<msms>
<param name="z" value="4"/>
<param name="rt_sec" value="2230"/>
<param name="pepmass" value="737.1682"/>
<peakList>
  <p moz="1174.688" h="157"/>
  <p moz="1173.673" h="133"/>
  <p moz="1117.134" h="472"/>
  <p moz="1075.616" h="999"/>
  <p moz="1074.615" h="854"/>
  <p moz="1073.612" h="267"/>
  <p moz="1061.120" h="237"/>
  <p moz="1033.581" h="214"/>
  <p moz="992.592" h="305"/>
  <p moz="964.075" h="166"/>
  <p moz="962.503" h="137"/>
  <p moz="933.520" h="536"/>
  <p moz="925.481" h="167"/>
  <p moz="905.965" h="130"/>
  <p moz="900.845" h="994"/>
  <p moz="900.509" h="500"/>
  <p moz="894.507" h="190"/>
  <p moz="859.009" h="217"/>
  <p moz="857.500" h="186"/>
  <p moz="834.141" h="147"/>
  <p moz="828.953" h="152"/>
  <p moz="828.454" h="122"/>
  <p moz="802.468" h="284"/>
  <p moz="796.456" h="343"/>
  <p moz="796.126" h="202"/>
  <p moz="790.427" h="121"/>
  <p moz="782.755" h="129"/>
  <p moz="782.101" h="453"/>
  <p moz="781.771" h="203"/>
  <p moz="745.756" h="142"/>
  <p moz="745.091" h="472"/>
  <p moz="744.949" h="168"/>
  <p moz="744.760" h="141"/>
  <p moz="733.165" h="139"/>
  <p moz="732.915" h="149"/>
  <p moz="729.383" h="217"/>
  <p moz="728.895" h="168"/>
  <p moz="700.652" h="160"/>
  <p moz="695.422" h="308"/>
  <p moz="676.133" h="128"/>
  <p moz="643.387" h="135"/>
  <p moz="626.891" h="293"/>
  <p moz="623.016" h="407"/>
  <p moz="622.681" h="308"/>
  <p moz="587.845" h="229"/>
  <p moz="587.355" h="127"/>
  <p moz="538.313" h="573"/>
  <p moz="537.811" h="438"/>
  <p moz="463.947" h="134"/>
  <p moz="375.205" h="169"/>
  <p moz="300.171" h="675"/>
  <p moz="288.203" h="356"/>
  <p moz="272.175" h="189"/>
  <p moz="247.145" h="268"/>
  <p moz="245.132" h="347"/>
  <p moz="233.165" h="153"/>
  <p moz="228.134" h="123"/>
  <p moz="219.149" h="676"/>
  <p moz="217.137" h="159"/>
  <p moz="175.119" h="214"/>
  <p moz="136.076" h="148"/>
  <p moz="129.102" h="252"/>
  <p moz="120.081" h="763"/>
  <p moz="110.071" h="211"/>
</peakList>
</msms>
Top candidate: FVEALHQHGPLLDVHTALAIPRELLR, very strong, 99%
Modified residues: none | Calculated monoisotopic mass: 2944.6399 Da | Mass error: +1.3 ppm | Share of listed intensity explained: 42% | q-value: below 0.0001 | Protein: GTP cyclohydrolase FolE2 (folE2, B2ULP4) | Location: 64-89 | Precursor neutral mass: 2944.644 Da | Order not fixed by the main ion series: A4-L5, H6-Q7, P10-L11, T16-L24
Fragment annotation: imm. H at 110.071 | imm. F at 120.081 | y1 at 175.119 | a2 at 219.149 | b2 at 247.145 | y2 at 288.203 | y12^3 at 463.947 | y11^2 at 626.891 | y12^2 at 695.422 | b13^2 at 729.383 | precursor-17^4 at 732.915 | precursor-17^4 iso1 at 733.165 | y13^2 at 744.949 | y21^3 at 796.126 | y21^3 iso1 at 796.456 | y14^2 at 802.468 | y23^3 at 857.500 | y15^2 at 859.009 | y24^3 at 900.509 | y24^3 iso1 at 900.845 | y25^3 at 933.520 | y17^2 at 964.075 | y18^2 at 992.592 | y19^2 at 1061.120

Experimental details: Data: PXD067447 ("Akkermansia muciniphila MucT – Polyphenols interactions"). Organism: Akkermansia muciniphila ATCC BAA-835. The sample: strain: MucT (ATCC BAA-835); material: cells; medium: basal medium; treatment: vehicle control; time: 12 h. Digestion of the proteins employed trypsin. Spectra were recorded on Orbitrap Exploris 480 using HCD fragmentation.